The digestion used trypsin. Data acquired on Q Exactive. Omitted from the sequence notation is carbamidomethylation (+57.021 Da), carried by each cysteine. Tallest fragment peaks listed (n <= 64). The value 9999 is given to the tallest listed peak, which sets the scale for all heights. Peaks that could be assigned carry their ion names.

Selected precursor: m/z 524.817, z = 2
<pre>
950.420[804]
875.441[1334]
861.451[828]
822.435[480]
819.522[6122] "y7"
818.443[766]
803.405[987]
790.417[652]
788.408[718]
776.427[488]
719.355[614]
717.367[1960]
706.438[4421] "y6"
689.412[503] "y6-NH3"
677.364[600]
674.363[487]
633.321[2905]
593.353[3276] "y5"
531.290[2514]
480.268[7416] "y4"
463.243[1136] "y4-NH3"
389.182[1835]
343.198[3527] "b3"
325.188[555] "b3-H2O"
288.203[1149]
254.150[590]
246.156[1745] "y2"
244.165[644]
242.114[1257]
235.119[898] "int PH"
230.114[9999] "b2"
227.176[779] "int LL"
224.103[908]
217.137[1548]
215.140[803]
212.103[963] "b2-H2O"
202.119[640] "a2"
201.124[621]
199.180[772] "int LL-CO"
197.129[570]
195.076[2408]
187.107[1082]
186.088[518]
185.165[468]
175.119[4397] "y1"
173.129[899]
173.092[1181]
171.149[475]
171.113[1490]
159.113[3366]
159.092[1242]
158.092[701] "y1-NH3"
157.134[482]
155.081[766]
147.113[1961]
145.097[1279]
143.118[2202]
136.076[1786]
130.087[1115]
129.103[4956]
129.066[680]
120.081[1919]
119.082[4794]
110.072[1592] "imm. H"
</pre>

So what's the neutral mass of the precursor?
Neutral mass = 2 × (m/z − 1.00728) = 1047.619 Da.

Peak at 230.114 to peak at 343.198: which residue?
A residue mass of 113.084, that of leucine or isoleucine (L/I), matches the observed gap of 113.084.

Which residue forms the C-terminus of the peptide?
Arginine, symbol R.

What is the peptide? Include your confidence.
1) TQLLLPHAR (prob. 99%)

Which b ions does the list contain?
b2 and b3.

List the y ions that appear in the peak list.
y1, y2, y4, y5, y6 and y7.

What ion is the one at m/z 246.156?
The signal at m/z 246.156 corresponds to y2, namely the last 2 residues (AR), charge 1+.

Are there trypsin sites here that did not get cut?
Missed cleavages: none.